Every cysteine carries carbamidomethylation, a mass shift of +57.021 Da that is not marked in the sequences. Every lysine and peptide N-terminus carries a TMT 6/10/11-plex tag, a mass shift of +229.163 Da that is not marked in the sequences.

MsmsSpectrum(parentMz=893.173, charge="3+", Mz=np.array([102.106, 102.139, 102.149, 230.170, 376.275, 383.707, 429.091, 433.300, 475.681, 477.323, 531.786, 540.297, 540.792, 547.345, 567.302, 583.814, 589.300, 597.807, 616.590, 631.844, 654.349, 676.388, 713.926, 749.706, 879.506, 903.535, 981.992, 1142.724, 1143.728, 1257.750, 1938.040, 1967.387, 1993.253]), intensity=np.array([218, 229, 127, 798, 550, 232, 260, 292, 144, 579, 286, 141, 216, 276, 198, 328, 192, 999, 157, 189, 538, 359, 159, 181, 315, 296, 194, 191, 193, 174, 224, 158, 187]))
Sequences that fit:
- GHLDNISNNLLIGAINIENGK - 99%
PTMs: only the fixed ones
Formula: C111[13C]8H199N31[15N]2O36
Calculated monoisotopic mass: 2676.4965 Da
Bonds covered: 10 of 20
Source protein: Aconitate hydratase, mitochondrial (Aco2, Q9ER34)
Position in protein: 608-628
Measured neutral mass: 2676.497 Da
Order not fixed by the main ion series: G1-N5, S7-N8, I12-I17
Annotated peaks: 230.170 cleaved tag; 376.275 y1; 383.707 b5^2; 433.300 y2; 531.786 b8-H2O^2; 540.792 b8^2; 547.345 y3; 589.300 b9-NH3^2; 597.807 b9^2; 654.349 b10^2; 676.388 y4; 879.506 b6; 1257.750 y10

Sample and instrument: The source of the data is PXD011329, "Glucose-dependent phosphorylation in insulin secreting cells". Material from Rattus norvegicus was analysed. The sample: strain: INS-1E; material: cell lysate; medium: Krebs-Ringer bicarbonate HEPES buffer; multiplexed conditions: high glucose 16.7 mM and low glucose 2.5 mM at 5, 30 and 60 min. The protease used was trypsin. Tandem mass spectra were obtained on LTQ Orbitrap Elite.